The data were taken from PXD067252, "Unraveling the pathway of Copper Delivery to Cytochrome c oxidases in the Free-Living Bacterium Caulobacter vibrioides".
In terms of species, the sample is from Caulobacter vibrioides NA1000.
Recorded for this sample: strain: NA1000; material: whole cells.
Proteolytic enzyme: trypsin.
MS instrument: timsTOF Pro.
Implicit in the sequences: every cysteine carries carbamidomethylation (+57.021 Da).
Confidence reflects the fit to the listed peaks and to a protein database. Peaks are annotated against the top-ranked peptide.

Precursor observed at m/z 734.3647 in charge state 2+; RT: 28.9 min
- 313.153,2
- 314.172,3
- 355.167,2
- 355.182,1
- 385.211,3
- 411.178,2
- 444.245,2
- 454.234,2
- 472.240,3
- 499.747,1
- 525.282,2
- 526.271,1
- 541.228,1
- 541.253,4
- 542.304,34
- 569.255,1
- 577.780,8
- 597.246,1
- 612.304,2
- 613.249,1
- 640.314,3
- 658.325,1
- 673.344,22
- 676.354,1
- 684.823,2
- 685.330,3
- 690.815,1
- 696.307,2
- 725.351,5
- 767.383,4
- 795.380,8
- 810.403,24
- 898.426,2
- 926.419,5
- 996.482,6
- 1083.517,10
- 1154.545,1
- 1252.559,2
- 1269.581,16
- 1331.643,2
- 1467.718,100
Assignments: y5 = 542.30 | y6 = 673.34 | y7 = 810.40 | y8 = 996.48 | y9 = 1083.52 | y10 = 1154.55 | y10^2+ = 577.78 | y11 = 1269.58 | y12^2+ = 684.82 | b3 = 314.17 | b4 = 385.21 | b5 = 472.24 | b6 = 658.33 | b7 = 795.38 | b8 = 926.42 | y5-NH3 = 525.28 | y11-NH3 = 1252.56 | b5-H2O = 454.23 | b6-H2O = 640.31 | a5 = 444.25 | a7 = 767.38 | a8 = 898.43 | prec-H2O^2+ = 725.35 | prec = 1467.72 | int(SWH) = 411.18 | y12^2+ iso1 = 685.33
Possible peptides:
1. VVDASWHMPAAQR | 0.99
Precursor error: +4.1 ppm
Share of listed intensity explained: 92%
Bond coverage: 8 of 12
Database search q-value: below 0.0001
Source protein: 3-mercaptopyruvate sulfurtransferase (CCNA_01492, A0A0H3C879)
Precursor neutral mass: 1466.715 Da
Order taken from the database: P9-R13